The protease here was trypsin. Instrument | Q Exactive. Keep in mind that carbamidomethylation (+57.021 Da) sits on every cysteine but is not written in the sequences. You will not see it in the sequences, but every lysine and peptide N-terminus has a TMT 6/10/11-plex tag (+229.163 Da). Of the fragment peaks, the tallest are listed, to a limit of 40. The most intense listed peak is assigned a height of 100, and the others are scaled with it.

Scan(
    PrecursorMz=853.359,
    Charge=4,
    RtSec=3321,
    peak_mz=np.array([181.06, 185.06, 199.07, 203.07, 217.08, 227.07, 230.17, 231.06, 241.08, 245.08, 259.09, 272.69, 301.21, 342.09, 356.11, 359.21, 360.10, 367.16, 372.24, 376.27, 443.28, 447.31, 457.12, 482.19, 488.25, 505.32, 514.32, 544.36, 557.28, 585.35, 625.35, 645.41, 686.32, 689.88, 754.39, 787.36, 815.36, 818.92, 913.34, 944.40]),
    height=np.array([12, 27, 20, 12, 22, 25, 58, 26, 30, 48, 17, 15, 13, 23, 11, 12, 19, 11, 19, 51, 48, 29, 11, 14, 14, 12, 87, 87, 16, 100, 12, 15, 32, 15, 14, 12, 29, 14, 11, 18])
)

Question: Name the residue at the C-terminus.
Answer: K, that is, lysine.

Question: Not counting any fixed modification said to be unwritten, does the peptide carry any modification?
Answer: Yes, this peptide carries phosphorylation on S3.

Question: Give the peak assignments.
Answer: 230.17 is cleaved tag | 342.09 is DED-H2O internal | 359.21 is b1 | 360.10 is DED internal | 376.27 is y1 | 488.25 is b2 | 505.32 is y2 | 557.28 is b3-H3PO4 | 625.35 is y6++ | 686.32 is b4-H3PO4 | 689.88 is y7++ | 754.39 is y8++ | 815.36 is b5-H3PO4 | 818.92 is y9++ | 913.34 is b5 | 944.40 is b6-H3PO4

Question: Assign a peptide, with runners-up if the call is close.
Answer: {"EES[Phospho]EEEEDEDDEEEEEEEKEK": "confident"}

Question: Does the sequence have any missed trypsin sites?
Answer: 1; cleavage was missed after K19.